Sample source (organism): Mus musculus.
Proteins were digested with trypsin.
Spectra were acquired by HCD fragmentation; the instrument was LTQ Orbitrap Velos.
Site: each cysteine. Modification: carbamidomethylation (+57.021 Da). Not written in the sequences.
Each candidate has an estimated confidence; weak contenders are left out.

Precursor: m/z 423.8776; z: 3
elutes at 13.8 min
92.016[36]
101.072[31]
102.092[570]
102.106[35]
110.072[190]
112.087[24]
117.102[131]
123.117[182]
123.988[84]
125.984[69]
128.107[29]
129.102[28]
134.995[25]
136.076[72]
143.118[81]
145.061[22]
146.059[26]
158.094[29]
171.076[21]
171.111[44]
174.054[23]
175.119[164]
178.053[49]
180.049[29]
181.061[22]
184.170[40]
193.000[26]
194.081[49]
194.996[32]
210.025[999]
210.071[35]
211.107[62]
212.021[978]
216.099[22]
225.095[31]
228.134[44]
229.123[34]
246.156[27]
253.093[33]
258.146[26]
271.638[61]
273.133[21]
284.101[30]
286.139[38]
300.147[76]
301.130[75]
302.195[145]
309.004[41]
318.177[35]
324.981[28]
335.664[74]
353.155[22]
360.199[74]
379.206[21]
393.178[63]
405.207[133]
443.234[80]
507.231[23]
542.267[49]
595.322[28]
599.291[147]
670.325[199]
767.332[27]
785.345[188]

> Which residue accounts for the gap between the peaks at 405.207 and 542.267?
Gap: 137.060 | Match: histidine (H) | Residue mass: 137.059

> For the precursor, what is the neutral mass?
Neutral mass = 3 × (m/z − 1.00728) = 1268.611 Da.

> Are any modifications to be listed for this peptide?
Affirmative: methylation on E11.

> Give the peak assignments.
imm Q: 101.072
imm H: 110.072
imm R-NH3: 112.087
y1-NH3: 158.094
y1: 175.119
b2-NH3: 211.107
b2: 228.134
int(SGL): 258.146
y4++: 271.638
int(GLD): 286.139
y5++: 300.147
y2: 318.177
y6++: 335.664
int(AGHS): 353.155
y7++: 393.178
y3: 405.207
y4: 542.267
y5: 599.291
y6: 670.325
y7-H2O: 767.332
y7: 785.345

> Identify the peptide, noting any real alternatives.
1. VQSGLDAGHSE(me)R 0.90

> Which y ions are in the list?
y1, y2, y3, y4, y5, y6 and y7.

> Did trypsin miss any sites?
Missed cleavages: none.

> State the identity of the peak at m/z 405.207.
That peak, m/z 405.207, is y3: the last 3 residues (SER), charge 1+.

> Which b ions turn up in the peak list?
b2.